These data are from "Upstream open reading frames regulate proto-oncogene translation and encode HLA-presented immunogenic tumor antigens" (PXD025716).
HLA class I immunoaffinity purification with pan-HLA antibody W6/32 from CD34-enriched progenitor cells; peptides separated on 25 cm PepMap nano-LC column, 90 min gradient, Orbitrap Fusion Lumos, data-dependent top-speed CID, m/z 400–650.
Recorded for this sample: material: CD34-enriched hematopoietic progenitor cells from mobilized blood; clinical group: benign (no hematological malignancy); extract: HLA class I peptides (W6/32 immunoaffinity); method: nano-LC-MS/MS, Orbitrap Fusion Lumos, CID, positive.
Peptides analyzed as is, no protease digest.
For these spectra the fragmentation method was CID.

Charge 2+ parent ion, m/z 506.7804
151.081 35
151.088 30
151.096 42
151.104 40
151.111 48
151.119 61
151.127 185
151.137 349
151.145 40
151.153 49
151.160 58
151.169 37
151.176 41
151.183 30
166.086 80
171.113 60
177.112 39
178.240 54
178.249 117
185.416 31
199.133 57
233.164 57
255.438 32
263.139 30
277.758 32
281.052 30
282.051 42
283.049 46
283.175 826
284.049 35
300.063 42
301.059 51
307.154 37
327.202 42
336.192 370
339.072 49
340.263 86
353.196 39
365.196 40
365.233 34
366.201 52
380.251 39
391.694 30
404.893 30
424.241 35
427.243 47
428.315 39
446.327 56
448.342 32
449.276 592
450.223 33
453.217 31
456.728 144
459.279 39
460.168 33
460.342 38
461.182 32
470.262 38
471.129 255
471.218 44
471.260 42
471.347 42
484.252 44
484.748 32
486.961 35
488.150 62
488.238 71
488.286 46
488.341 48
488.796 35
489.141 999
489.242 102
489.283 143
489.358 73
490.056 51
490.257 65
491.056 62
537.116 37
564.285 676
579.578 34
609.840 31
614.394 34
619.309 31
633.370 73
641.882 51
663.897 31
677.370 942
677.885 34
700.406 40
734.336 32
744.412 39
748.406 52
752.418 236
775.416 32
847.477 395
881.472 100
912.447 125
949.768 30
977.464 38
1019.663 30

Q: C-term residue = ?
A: It is phenylalanine (F).

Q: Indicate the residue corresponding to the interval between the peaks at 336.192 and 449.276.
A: The gap equals 113.084 and corresponds to leucine or isoleucine (L/I), which has a residue mass of 113.084.

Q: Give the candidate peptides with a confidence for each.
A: VYMGLLAVF
Estimated confidence: 0.99

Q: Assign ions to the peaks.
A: {"y1 +F": 166.086, "y3 +AV": 336.192, "y4 +L": 449.276, "b2 +VY": 263.139, "b5 +MGL": 564.285, "b6 +L": 677.370, "b7 +A": 748.406, "b8 +V": 847.477}

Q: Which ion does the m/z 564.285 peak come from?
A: m/z 564.285 represents b5, namely the first 5 residues (VYMGL), charge 1+.